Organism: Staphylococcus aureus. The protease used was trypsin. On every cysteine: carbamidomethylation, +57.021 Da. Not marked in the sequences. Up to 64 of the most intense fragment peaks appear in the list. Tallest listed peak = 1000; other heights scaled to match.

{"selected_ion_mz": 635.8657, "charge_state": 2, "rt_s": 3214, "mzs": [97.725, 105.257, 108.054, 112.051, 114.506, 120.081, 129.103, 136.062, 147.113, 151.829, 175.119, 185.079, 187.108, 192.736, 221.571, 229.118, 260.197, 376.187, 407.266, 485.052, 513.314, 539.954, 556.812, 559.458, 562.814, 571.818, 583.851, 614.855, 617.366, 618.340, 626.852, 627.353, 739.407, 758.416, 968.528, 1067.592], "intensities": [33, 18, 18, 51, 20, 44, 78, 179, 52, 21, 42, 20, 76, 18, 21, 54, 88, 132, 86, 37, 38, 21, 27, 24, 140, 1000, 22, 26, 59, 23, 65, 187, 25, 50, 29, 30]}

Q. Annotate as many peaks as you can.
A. y1-H2O+ = 129.103, y1+ = 147.113, b2+ = 187.108, b5+ = 513.314, b10++ = 562.814, precursor-NH3++ = 627.353, b7+ = 739.407, y6+ = 758.416, b9+ = 968.528, y9-NH3+ = 1067.592

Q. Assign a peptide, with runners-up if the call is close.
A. SVIGRPETQRK
Probability correct: 0.99